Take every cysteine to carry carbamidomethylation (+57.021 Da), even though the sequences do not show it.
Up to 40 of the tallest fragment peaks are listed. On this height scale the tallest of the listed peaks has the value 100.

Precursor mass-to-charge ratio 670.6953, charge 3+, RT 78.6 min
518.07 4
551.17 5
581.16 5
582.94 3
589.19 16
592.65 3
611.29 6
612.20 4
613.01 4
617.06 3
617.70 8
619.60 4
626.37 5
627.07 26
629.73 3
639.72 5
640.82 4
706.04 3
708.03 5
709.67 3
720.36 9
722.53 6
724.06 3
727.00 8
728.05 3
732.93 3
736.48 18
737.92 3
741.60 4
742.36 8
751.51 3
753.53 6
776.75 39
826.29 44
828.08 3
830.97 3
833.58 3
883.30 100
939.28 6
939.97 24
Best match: DAVQRELEQQRVVVNIGG
Estimated confidence: very likely
Explained intensity: 56% | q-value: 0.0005 | Organism: Schizosaccharomyces pombe | Residues whose order the peaks leave open: D1-V12
Ion assignments: 727.00 is b12++, 776.75 is b13++, 826.29 is b14++, 883.30 is b15++, 589.19 is b15+++, 939.97 is b16++

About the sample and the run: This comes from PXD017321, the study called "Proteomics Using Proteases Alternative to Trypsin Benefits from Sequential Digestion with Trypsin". Species: Schizosaccharomyces pombe OY26. The sample: strain: oy26; material: whole cell lysate; extract: in-gel digest with AspN. The enzyme used for digestion was Asp-N. The mass spectrometer used was LTQ Orbitrap Elite, with CID as the fragmentation method. Fragments were measured at unit resolution, so match them within 0.5 m/z.